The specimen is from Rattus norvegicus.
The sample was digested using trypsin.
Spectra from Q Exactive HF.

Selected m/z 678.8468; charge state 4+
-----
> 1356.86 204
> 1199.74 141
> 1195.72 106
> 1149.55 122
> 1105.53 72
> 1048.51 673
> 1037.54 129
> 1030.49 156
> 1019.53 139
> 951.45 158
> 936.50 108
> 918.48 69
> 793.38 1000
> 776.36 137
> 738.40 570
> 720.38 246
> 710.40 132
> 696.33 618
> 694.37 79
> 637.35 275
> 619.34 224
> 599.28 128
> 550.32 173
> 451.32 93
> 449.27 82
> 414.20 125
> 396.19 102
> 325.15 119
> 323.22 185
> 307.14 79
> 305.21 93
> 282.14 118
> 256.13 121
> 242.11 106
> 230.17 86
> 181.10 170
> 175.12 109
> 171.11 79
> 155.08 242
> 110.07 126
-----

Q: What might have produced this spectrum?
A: [+304.2071]-SGTSTPTTPGSTAITPGTPPSYSSR (confidence 0.99)

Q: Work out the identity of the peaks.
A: 793.38 y7, 1048.51 y10, 696.33 y6, 738.40 b5, 637.35 b4, 720.38 b5-H2O, 155.08 int PG, 619.34 b4-H2O, 550.32 b3, 951.45 y9, 1030.49 y10-H2O, 1019.53 b8-H2O, 776.36 y7-NH3, 710.40 a5, 1037.54 b8, 599.28 y5, 414.20 int PGSTA, 1149.55 y11, 256.13 int TPG, 282.14 int PPS, 175.12 y1, 936.50 b7, 242.11 int PGS, 305.21 intact tag, 449.27 b2, 918.48 b7-H2O

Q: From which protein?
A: Microtubule-associated protein 2 (Map2, P15146), residues 1594 to 1618.

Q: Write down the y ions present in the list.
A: y1, y5, y6, y7, y9, y10 and y11.

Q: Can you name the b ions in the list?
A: b2, b3, b4, b5, b7 and b8.

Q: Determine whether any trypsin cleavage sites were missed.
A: Zero.